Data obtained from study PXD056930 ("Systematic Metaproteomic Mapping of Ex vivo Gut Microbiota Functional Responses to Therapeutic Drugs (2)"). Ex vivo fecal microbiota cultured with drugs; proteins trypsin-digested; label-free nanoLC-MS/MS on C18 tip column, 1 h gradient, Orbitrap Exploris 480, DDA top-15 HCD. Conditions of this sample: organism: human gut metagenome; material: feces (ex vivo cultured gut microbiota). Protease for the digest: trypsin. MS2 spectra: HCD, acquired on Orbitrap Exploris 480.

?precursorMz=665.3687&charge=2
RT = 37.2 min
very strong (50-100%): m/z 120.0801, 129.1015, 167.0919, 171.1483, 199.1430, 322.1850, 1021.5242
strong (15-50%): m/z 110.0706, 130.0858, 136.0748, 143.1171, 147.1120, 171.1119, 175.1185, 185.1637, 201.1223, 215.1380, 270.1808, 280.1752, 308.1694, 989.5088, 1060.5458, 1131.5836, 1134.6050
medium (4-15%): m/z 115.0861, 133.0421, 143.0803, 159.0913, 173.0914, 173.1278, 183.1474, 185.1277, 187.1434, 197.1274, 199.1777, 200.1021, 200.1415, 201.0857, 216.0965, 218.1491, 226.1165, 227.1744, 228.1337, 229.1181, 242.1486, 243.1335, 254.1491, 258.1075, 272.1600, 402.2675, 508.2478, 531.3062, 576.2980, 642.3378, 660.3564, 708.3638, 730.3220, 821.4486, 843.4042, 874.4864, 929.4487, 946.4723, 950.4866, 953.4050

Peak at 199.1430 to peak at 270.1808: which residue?
Gap 71.0378: alanine (A), residue mass 71.0371.

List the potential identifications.
VVAADTLEELAAK
Match confidence: 0.99

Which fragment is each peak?
129.1015 [y1-H2O], 130.0858 [y1-NH3], 147.1120 [y1], 171.1483 [a2], 199.1430 [b2], 201.1223 [y2-NH3], 218.1491 [y2], 242.1486 [internal VAA], 258.1075 [internal AAD], 270.1808 [b3], 272.1600 [y3-NH3], 402.2675 [y4], 531.3062 [y5], 642.3378 [y6-H2O], 660.3564 [y6], 874.4864 [y8], 989.5088 [y9], 1060.5458 [y10], 1131.5836 [y11]

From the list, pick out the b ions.
b2 and b3.